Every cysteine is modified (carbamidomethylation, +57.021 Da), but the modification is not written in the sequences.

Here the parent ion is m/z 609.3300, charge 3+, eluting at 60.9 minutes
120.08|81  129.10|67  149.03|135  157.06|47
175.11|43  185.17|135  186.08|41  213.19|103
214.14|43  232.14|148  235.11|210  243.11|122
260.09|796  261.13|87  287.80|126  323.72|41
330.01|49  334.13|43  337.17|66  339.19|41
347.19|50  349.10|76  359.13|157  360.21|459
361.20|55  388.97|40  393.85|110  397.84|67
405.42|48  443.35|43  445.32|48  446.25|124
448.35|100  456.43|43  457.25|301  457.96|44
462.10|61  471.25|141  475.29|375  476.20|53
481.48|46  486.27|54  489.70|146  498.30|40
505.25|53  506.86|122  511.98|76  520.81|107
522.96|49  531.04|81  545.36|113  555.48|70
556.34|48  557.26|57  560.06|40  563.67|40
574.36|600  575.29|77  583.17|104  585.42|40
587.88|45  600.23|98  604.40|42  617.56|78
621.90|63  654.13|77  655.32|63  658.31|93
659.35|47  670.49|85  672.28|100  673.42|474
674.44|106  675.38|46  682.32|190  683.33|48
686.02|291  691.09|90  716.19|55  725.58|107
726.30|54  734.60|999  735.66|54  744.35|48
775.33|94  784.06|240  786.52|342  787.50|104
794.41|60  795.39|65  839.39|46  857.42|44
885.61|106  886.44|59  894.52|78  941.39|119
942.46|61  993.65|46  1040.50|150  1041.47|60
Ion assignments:
120.08 → imm(F)
129.10 → y1-H2O
232.14 → a2
243.11 → b2-NH3
260.09 → b2
287.80 → y5^2+
359.13 → b3
360.21 → y3
361.20 → y3 isotope
393.85 → y7^2+
443.35 → y8^2+
457.25 → y4-H2O or y12^3+
471.25 → b8^2+
475.29 → y4
476.20 → y4 isotope
520.81 → b9^2+
557.26 → y5-NH3
574.36 → y5
673.42 → y6
674.44 → y6 isotope
686.02 → y12^2+
725.58 → y13-H2O^2+ or b13-NH3^2+
734.60 → y13^2+
784.06 → y14^2+
786.52 → y7
787.50 → y7 isotope
794.41 → b7
885.61 → y8
886.44 → y8 isotope
941.39 → b8
942.46 → b8 isotope
1040.50 → b9
1041.47 → b9 isotope
Candidate: MQVPHNSFVLVVDGRK
Confidence: confident
Modified residues: none; Formula: C81H132N24O22S; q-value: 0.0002; Measured neutral mass: 1824.968 Da; Stretches of unproven order: M1-Q2, H5-S7, G14-K16

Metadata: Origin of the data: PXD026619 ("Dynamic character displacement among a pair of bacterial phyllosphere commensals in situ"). Species in the dataset: Rhizobium sp. Leaf68 and Sphingomonas sp. Leaf257. The sample was digested using trypsin. The spectra come from Orbitrap Fusion, and fragmentation was by HCD. Fragment masses are of low resolution, good to about 0.5 m/z.